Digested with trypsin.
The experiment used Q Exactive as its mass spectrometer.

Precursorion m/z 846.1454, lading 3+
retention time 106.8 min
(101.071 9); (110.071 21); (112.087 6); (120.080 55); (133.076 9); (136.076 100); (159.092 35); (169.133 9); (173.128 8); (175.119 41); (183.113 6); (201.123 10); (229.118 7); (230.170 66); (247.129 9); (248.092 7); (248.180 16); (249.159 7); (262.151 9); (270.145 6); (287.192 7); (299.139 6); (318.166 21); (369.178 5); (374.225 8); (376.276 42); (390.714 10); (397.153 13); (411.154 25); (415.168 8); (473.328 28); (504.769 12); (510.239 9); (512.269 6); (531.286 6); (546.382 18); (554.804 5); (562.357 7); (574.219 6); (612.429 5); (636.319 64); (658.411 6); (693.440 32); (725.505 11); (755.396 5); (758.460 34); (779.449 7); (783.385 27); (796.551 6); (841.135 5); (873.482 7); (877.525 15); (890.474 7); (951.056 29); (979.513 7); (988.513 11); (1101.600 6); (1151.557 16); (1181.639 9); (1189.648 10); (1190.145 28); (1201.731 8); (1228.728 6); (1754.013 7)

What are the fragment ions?
m/z 175.119: y1 +R
m/z 531.286: y4 +QVE
m/z 1201.731: y8
m/z 693.440: y10^2+ +AI
m/z 779.449: y12^2+ +GD
m/z 1754.013: y14 +PV
m/z 877.525: y14^2+
m/z 951.056: y15^2+ +F
m/z 287.192: b1 +[+229.1629]-G
m/z 374.225: b2 +S
m/z 636.319: b4 +FD
m/z 783.385: b5 +F
m/z 979.513: b7 +PV
m/z 1151.557: b9 +GD
m/z 890.474: b13^2+
m/z 1181.639: b18^2+
m/z 755.396: a5
m/z 369.178: internal PVGD
m/z 101.071: imm Q
m/z 112.087: imm R-NH3
m/z 120.080: imm F
m/z 230.170: intact tag

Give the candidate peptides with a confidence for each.
[+229.1629]-GSFDFPVGDAISK[+229.1629]ILQVER - 99%

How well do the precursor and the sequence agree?
A theoretical m/z of 846.1440 puts the error at +1.6 ppm.

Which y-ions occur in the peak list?
y1, y4, y8, y10, y12, y14 and y15.

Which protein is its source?
Complement C4 (C4, P01030), residues 915 to 933 (shared; other genes: 1).

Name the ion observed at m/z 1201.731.
The peak at m/z 1201.731 is assigned to y8, which represents the last 8 residues (SKILQVER), charge 1+.